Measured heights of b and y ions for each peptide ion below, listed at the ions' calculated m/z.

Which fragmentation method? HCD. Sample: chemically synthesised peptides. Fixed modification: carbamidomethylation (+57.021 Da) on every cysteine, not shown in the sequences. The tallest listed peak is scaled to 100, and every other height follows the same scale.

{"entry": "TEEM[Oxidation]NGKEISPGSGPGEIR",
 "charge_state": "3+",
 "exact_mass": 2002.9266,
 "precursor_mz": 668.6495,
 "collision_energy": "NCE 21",
 "x": [175.119, 231.098, 286.164, 288.203, 314.674, 360.140, 435.227, 468.192, 478.743, 507.176, 524.734, 568.250, 571.320, 616.777, 628.341, 645.288, 688.804, 692.365, 715.373, 717.314, 749.386, 772.395, 822.904, 869.448, 887.425, 935.378, 956.480, 1048.462, 1135.494],
 "height": [1, 8, 2, 3, 2, 2, 100, 3, 25, 1, 7, 27, 8, 4, 8, 4, 4, 3, 5, 4, 3, 10, 3, 33, 11, 5, 10, 8, 20],
 "ann": ["y1", "b2", "y5++", "y2", "y6++", "b3", "y9++", "b8++", "y10++", "b4", "b9++", "b10++", "y5", "b11++", "y6", "b12++", "b13++", "y14++", "y7", "b14++", "y15++", "y8", "y16++", "y9", "y17++", "b8", "y10", "b9", "b10"]}

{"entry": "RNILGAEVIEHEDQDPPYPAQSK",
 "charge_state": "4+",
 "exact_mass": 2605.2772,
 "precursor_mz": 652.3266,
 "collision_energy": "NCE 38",
 "x": [147.113, 234.145, 249.163, 265.650, 362.203, 384.235, 433.241, 444.235, 497.319, 530.293, 554.341, 616.841, 625.378, 681.362, 693.357, 738.876, 754.421, 790.409, 853.489, 860.418, 887.462, 1095.616],
 "height": [35, 25, 8, 6, 14, 13, 11, 14, 12, 100, 25, 10, 19, 9, 18, 15, 54, 23, 22, 26, 8, 35],
 "ann": ["y1", "y2", "b4++", "y5++", "y3", "b3", "y4", "y8++", "b4", "y5", "b5", "b11++", "b6", "b12++", "y6", "b13++", "b7", "y7", "b8", "b15++", "y8", "b10"]}